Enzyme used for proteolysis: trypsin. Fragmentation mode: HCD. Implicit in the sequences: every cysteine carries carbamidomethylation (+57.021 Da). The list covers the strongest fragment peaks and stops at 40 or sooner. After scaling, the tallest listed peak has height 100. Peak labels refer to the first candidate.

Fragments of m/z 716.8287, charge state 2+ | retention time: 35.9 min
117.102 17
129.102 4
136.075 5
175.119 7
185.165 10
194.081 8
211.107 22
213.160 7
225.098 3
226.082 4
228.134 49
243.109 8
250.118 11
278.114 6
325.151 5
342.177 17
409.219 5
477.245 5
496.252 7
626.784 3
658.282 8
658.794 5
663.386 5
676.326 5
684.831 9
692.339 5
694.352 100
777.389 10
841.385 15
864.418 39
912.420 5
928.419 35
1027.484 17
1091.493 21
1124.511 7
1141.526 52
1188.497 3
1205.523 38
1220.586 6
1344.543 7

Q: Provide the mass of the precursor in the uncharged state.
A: 1431.643 Da, the result of (m/z minus 1.00728) times 2.

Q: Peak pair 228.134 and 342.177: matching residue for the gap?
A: The match is asparagine (N): gap 114.043, residue mass 114.043.

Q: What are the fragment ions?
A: 175.119 y1 +R, 409.219 y3 +SF, 496.252 y4 +S, 694.352 y6 +PT, 841.385 y7 +M(ox), 928.419 y8 +S, 1205.523 y10 +NY, 228.134 b2 +VQ, 342.177 b3 +N, 777.389 y7-CH4SO, 864.418 y8-CH4SO, 1027.484 y9-CH4SO, 1141.526 y10-CH4SO, 1188.497 y10-NH3, 211.107 b2-NH3, 325.151 b3-NH3, 684.831 precursor-CH4SO++, 243.109 int QN, 250.118 int NY-CO, 278.114 int NY, 136.075 imm. Y

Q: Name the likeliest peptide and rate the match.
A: VQNYSM(ox)PTSSFR - 0.99